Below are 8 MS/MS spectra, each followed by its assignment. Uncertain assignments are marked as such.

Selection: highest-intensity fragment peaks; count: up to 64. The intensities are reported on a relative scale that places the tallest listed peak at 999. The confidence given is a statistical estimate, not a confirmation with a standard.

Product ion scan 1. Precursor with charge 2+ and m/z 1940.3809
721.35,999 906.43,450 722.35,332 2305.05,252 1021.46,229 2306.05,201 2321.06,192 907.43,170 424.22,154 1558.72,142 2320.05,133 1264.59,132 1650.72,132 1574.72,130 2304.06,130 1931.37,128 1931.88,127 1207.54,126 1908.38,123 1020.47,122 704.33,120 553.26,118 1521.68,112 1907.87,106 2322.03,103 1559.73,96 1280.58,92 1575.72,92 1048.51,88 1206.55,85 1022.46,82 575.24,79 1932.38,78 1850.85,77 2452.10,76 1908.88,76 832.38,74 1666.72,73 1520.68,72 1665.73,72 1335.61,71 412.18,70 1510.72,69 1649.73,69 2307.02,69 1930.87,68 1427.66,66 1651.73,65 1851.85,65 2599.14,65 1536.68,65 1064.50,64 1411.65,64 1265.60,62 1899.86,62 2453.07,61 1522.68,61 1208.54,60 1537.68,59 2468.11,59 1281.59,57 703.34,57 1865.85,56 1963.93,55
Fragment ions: no assignments
Rank 1: unassigned

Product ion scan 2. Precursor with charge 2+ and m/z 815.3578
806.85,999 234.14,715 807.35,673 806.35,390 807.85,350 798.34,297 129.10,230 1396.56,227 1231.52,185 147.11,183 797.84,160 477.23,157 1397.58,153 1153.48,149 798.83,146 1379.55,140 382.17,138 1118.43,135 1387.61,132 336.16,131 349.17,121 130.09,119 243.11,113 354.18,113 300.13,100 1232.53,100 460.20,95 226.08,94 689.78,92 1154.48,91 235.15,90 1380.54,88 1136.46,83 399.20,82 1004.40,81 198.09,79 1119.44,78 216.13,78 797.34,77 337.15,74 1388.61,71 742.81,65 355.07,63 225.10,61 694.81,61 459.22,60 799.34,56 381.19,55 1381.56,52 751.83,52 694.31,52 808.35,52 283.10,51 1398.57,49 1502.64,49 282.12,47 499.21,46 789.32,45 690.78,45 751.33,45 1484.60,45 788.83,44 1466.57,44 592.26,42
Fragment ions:
y1 +K 147.11
y2 +S 234.14
y3 +Y(+79.97) 477.23
y9 1231.52
y11^2 +RL 751.33
b3 +(+42.01)-SRL 399.20
b9 1153.48
b10 +Y(+79.97) 1396.56
y1-H2O 129.10
y2-H2O 216.13
y3-H2O 459.22
b3-H2O 381.19
b3-NH3 382.17
b6-NH3 694.31
b9-NH3 1136.46
b10-NH3 1379.55
b11-NH3 1466.57
a4 499.21
y6^2 or y3-NH3 460.20
precursor-H2O^2 806.85
b9 isotope 1154.48
y9 isotope 1232.53
b10-NH3 isotope 1380.54
b10 isotope 1397.58
Rank 1: (+42.01)-SRLQLAS(+79.97)FQY(+79.97)SK
Match confidence: tentative
Close rivals: (+42.01)-S(+79.97)RLQLASFQY(+79.97)SK (speculative); (+42.01)-SLRQLAS(+79.97)FQY(+79.97)SK (speculative); QMS(+79.97)SPQSRNGKDSK (speculative)

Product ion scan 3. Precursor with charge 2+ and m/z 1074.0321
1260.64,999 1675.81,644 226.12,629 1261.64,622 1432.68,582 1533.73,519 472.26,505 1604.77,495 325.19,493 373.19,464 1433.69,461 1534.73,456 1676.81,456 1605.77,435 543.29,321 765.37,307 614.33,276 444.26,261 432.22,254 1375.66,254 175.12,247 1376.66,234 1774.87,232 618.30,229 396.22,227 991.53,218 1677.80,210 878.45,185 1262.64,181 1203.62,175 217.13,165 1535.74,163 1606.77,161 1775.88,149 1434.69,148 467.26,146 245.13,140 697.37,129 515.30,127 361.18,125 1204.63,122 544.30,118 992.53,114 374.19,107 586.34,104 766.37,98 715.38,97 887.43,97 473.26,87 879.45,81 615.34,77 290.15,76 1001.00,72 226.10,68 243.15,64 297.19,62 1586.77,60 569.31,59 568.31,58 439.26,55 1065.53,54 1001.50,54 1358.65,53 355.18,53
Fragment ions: no assignments
Rank 1: no confident match

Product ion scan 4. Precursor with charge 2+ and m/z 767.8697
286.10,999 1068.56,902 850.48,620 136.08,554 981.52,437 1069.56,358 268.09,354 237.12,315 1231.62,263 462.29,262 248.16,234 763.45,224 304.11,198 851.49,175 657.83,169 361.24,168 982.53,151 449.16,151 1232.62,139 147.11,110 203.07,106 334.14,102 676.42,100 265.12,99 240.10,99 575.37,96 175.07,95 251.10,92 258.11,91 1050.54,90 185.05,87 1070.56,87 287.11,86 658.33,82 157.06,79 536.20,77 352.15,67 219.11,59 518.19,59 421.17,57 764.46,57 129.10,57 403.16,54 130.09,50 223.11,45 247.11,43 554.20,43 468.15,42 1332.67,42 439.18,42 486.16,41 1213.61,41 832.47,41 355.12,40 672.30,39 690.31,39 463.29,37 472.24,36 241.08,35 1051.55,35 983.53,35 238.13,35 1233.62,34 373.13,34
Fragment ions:
y1 +K 147.11
y7 850.48
y9 +LS 1050.54
y10^2 +V 575.37
b9 982.53
y1-H2O 129.10
y7-H2O 832.47
b4-NH3 468.15
imm. Y 136.08
y7 isotope 851.49
b9 isotope 983.53
Rank 1: M(+15.99)GT(+79.97)VLSLSPSYRK
Match confidence: speculative
Close rivals: M(+15.99)GVTLS(+79.97)LSPSYRK (speculative); ITHSPTVSQVT(+79.97)ER (speculative)

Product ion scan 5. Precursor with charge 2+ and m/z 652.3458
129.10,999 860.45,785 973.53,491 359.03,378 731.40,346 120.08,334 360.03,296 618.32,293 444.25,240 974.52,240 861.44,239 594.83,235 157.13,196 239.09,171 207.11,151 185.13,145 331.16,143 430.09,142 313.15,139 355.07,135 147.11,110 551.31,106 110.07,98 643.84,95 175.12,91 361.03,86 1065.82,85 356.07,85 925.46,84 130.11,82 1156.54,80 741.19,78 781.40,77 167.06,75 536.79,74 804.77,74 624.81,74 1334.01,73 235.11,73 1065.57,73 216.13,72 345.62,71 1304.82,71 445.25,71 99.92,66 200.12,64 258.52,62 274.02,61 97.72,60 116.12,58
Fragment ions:
y1 +R 175.12
y2 +V 274.02
y3 +G 331.16
y4 +I 444.25
y6 +SS 618.32
y7 +I 731.40
b8 860.45
b9 +I 973.53
y1-H2O 157.13
y3-H2O 313.15
y11-H2O 1156.54
y4 isotope 445.25
b8 isotope 861.44
b9 isotope 974.52
Rank 1: (+42.01)-SQSIDISSIGVR
Match confidence: firm
Close rivals: n/a
Theoretical neutral mass: 1302.6779 Da

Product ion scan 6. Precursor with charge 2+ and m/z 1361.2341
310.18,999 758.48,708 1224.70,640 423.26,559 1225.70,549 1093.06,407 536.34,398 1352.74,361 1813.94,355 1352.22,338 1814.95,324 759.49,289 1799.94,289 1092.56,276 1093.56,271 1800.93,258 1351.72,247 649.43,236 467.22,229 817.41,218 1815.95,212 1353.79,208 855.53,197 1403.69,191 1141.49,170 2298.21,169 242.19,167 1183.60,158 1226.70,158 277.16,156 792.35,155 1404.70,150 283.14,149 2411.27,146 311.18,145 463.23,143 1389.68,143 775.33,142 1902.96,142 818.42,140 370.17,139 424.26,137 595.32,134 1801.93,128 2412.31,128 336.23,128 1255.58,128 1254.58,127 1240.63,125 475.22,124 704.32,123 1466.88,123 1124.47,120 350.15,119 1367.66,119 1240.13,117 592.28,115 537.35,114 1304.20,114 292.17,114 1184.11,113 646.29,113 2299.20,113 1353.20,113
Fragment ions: no assignments
Rank 1: not identified

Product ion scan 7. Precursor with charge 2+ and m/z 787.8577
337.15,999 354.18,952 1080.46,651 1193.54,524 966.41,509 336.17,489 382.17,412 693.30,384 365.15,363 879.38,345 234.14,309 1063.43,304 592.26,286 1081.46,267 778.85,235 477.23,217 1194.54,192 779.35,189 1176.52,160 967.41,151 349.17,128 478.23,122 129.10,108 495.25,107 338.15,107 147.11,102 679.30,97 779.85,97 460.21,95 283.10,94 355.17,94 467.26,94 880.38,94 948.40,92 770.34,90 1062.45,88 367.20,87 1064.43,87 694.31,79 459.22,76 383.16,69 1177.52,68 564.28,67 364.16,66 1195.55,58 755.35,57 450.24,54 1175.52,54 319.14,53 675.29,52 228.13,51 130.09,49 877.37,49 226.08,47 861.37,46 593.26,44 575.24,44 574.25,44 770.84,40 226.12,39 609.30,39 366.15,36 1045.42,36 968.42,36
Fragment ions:
y1 +K 147.11
y2 +S 234.14
y6^2 365.15
y9 +QSH 1080.46
y10 +L 1193.54
b3 +(+42.01)-S(+79.97)TA 382.17
b4 +L 495.25
y1-H2O 129.10
y5-NH3 574.25
y9-H2O 1062.45
y10-H2O 1175.52
y10-NH3 1176.52
b3-H2O 364.16
b4-H2O 477.23
b6-NH3 693.30
b8-H2O 966.41
a2 283.10
a3 354.18
a4 467.26
precursor-H2O^2 778.85
b3 isotope 383.16
b6-NH3 isotope 694.31
y9 isotope 1081.46
y10-NH3 isotope 1177.52
y10 isotope 1194.54
Rank 1: (+42.01)-S(+79.97)TALQSHHRSNSK
Match confidence: good
Close rivals: n/a
Theoretical neutral mass: 1573.6998 Da
From protein: Cyclin-dependent kinase-like 5 (CDKL5, O76039)
Protein positions: 332-344

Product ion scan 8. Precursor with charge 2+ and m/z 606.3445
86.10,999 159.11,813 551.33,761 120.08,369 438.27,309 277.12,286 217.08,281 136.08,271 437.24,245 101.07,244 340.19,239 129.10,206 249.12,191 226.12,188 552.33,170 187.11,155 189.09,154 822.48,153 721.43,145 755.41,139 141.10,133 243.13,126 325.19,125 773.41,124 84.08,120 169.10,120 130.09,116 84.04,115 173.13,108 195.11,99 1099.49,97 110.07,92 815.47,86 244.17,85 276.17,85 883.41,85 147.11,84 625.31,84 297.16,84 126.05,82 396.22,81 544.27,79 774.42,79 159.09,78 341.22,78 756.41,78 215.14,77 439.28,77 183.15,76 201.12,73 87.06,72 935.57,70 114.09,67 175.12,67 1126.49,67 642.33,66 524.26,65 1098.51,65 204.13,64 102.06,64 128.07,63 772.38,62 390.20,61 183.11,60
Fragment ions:
y1 +K 147.11
y2 +G 204.13
y4 +AY 438.27
y5 +L 551.33
y5^2 276.17
y10 1098.51
b1 +(+42.01)-A 114.09
b3 +II 340.19
b4 +P 437.24
b5 +S 524.26
y1-H2O 129.10
y2-NH3 187.11
imm. H 110.07
imm. Y 136.08
y4 isotope 439.28
y5 isotope 552.33
Rank 1: (+42.01)-AIIPSHLAYGK
Match confidence: firm
Close rivals: n/a
Theoretical neutral mass: 1210.6710 Da
From protein: Peptidyl-prolyl cis-trans isomerase FKBP11 (FKBP11, Q9NYL4)
Protein positions: 111-121

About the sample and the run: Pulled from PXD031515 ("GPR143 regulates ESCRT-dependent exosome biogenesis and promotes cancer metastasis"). The sample under study is from Homo sapiens. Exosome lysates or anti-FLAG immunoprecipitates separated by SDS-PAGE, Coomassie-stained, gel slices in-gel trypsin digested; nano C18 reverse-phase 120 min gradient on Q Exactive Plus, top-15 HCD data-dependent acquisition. Fragment tolerance: 0.5 m/z.